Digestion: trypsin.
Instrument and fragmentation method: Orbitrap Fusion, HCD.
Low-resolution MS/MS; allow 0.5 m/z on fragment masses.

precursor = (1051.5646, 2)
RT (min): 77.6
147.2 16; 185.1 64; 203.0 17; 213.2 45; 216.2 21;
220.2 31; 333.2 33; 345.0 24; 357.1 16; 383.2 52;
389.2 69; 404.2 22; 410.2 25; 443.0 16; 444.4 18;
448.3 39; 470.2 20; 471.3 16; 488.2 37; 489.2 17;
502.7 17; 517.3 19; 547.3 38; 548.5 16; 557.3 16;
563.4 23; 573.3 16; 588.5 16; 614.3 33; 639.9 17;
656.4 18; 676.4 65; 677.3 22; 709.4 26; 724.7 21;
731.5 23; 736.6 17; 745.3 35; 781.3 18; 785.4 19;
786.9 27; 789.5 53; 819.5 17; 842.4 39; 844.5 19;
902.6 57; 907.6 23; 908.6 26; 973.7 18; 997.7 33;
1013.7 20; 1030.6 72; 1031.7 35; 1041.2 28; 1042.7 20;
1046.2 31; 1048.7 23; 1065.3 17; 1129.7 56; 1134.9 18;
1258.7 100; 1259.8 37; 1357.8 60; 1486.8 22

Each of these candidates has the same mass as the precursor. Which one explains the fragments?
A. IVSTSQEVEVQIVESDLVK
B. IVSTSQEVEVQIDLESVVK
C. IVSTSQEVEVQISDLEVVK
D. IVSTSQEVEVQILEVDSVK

Choose D, IVSTSQEVEVQILEVDSVK. Matched ions (b and y): 13 for A, 14 for B, 14 for C and 17 for D.

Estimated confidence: almost certain, 99%
Explained peaks: y1 +K 147.2, y3 +SV 333.2, y4 +D 448.3, y5 +V 547.3, y6 +E 676.4, y7 +L 789.5, y8 +I 902.6, y9 +Q 1030.6, y10 +V 1129.7, y11 +E 1258.7, y12 +V 1357.8, y13 +E 1486.8, b2 +IV 213.2, b5 +STS 488.2, b7 +QE 745.3, b8 +V 844.5, b4-H2O 383.2, b5-H2O 470.2, a2 185.1, precursor-H2O++ 1042.7, y6 M+1 677.3, y9 M+1 1031.7, y11 M+1 1259.8